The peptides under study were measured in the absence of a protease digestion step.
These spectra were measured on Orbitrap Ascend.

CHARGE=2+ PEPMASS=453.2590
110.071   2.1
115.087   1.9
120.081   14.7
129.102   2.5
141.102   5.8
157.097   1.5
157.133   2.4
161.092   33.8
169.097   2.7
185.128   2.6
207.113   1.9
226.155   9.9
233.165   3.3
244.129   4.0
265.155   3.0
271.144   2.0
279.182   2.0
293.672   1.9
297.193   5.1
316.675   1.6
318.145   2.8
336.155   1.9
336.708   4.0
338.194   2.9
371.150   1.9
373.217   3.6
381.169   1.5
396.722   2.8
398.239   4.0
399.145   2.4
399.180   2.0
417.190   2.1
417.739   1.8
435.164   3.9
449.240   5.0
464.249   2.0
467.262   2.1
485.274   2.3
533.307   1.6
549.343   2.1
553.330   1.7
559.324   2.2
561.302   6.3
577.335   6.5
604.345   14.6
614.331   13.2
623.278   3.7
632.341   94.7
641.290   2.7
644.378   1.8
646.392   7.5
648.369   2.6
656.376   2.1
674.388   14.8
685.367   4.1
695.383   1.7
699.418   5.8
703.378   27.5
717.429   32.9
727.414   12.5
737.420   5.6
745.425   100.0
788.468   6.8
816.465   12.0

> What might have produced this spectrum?
1) APKTSFIAA - 99%

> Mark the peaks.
[(120.081, "immonium F"), (141.102, "a2"), (157.133, "internal IA-CO"), (161.092, "y2"), (169.097, "b2"), (185.128, "internal IA"), (226.155, "internal PK"), (279.182, "b3-H2O"), (297.193, "b3"), (316.675, "b6^2"), (318.145, "internal TSF-H2O"), (336.155, "internal TSF"), (373.217, "b7^2"), (398.239, "b4"), (417.739, "y8^2"), (449.240, "internal TSFI"), (464.249, "internal KTSF"), (467.262, "b5-H2O"), (485.274, "b5"), (561.302, "internal PKTSF"), (604.345, "a6"), (614.331, "b6-H2O"), (632.341, "b6"), (674.388, "internal PKTSFI"), (717.429, "a7"), (727.414, "b7-H2O"), (737.420, "y7"), (745.425, "b7"), (788.468, "a8"), (816.465, "b8")]

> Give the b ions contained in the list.
b2, b3, b4, b5, b6, b7 and b8.

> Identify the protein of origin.
Polypeptide N-acetylgalactosaminyltransferase 5 (GALNT5, Q7Z7M9), residues 168 to 176.